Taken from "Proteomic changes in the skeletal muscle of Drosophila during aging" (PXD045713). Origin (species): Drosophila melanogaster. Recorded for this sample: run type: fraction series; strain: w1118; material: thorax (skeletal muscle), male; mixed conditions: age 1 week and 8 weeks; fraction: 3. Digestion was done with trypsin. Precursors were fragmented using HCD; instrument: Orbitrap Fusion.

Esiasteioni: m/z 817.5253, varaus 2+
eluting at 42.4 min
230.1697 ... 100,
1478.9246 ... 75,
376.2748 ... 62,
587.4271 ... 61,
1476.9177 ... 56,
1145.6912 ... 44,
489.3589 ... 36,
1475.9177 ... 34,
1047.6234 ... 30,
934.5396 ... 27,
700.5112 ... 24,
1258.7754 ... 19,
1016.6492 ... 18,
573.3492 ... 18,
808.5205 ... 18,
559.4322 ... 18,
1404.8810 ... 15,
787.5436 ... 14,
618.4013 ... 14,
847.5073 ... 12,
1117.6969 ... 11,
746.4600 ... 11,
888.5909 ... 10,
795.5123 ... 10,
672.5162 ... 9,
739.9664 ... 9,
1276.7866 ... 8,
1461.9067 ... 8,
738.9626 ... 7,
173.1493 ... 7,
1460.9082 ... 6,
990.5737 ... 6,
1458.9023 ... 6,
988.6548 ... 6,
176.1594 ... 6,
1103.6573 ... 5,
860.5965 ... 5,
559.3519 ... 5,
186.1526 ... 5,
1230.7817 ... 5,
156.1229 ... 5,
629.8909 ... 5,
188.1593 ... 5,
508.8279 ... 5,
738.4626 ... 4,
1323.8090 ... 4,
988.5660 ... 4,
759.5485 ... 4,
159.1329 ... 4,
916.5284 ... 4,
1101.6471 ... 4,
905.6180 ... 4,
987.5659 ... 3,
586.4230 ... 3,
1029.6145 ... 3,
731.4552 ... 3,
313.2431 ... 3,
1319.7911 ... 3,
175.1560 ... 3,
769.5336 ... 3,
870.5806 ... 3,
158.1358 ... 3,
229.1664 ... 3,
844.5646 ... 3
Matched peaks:
cleaved tag	230.1697
y1	376.2748
b1	587.4271
b6	1145.6912
y2	489.3589
y7	1047.6234
y6	934.5396
b2	700.5112
b7	1258.7754
b5	1016.6492
b6^2+	573.3492
p-H2O^2+	808.5205
a1	559.4322
b3	787.5436
y3	618.4013
y5	847.5073
a6	1117.6969
y4	746.4600
b4	888.5909
a2	672.5162
a5	988.6548
a4	860.5965
a7	1230.7817
b7^2+	629.8909
b5^2+	508.8279
a3	759.5485
y6-H2O	916.5284
y7-H2O	1029.6145
b3-H2O	769.5336
b4-H2O	870.5806
Candidate peptides:
1. [+229.1629]-K[+229.1629]LSTQEIK[+229.1629] | 99%
Mods: a TMT 6/10/11-plex tag on the N-terminus, a TMT 6/10/11-plex tag on K1 and a TMT 6/10/11-plex tag on K8
Elemental formula: C65[13C]12H135N14[15N]3O20
Monoisotopic mass: 1633.0383 Da
Precursor mass error: -1.4 ppm
Cleavages seen: 7 of 7
Source protein: Cytochrome c oxidase subunit 4 (COX4, Q9VIQ8)
Residues: 85-92
Protein's organism: Drosophila melanogaster
Measured neutral mass: 1633.036 Da
Residues whose order the peaks leave open: none